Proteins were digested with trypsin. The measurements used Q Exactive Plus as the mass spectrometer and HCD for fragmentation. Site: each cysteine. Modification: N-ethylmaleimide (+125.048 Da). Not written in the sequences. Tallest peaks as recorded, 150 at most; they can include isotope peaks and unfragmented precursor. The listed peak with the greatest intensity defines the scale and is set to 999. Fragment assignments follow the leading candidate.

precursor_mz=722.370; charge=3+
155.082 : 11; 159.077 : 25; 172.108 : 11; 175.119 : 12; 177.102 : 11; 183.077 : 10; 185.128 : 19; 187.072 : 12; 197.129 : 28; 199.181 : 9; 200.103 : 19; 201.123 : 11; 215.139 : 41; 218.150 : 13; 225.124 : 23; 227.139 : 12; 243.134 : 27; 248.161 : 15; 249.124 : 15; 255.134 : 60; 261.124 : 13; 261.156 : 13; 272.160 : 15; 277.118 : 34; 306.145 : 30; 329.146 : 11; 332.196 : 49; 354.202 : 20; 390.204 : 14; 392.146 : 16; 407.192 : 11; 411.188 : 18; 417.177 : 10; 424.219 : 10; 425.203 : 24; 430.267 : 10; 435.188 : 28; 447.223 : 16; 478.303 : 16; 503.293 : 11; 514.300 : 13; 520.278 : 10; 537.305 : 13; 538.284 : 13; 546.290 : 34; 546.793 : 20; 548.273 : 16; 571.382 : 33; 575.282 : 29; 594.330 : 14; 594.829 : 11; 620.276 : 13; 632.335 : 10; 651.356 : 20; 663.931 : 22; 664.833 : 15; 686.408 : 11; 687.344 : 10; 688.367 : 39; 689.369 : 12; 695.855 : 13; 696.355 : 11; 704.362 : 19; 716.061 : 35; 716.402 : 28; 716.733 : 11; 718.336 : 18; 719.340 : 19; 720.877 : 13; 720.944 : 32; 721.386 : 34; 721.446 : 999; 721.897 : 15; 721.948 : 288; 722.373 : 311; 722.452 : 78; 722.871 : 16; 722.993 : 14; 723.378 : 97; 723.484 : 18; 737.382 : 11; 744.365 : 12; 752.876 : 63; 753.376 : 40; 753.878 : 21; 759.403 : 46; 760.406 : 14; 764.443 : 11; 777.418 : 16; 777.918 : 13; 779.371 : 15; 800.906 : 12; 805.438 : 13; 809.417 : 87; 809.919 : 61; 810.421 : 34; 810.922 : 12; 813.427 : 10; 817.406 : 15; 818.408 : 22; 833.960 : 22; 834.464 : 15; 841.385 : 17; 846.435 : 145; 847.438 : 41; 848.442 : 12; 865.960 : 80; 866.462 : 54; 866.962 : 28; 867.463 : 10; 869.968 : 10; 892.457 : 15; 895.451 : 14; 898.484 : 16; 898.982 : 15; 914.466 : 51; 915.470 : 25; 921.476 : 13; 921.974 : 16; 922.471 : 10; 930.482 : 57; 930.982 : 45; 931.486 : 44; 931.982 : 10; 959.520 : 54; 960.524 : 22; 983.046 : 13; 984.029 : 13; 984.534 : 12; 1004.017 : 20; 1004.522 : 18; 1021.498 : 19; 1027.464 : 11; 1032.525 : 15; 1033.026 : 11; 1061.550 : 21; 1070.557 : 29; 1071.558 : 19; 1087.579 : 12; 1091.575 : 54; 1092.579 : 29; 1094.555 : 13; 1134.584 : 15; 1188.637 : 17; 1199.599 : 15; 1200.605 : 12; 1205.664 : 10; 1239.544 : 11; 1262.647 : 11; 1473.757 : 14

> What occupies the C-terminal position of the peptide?
K (lysine).

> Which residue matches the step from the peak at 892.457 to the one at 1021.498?
Spacing 129.041 -> glutamate (E), residue mass 129.043.

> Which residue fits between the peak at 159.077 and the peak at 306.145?
The observed gap, 147.068, agrees with the residue mass of phenylalanine (F), 147.068.

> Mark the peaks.
261.16 y2, 503.29 y4, 632.34 y5, 779.37 y6, 892.46 y7, 1021.50 y8, 1134.58 y9, 1262.65 y10, 695.86 y11^2+, 752.88 y12^2+, 809.42 y13^2+, 865.96 y14^2+, 930.48 y15^2+, 1004.02 y16^2+, 1032.53 y17^2+, 159.08 b2, 306.15 b3, 435.19 b4, 548.27 b5, 687.34 y11-17^2+, 720.88 y12-64^2+, 744.37 y12-17^2+, 777.42 y13-64^2+, 800.91 y13-17^2+, 833.96 y14-64^2+, 898.48 y15-64^2+, 921.48 y15-18^2+, 921.97 y15-17^2+, 417.18 b4-18, 407.19 a4, 520.28 a5, 722.37 prec^3+, 390.20 internal FEL, 447.22 internal GFEL, 696.36 y11^2+ M+1, 753.38 y12^2+ M+1, 753.88 y12^2+ M+2, 777.92 y13-64^2+ M+1, 809.92 y13^2+ M+1, 810.42 y13^2+ M+2, 810.92 y13^2+ M+3, 834.46 y14-64^2+ M+1, 866.46 y14^2+ M+1, 866.96 y14^2+ M+2, 867.46 y14^2+ M+3, 898.98 y15-64^2+ M+1, 922.47 y15-17^2+ M+1, 930.98 y15^2+ M+1, 931.49 y15^2+ M+2, 931.98 y15^2+ M+3, 1004.52 y16^2+ M+1, 1033.03 y17^2+ M+1

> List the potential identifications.
TGFELLNQQLEIM[+15.9949]ENKNK 99%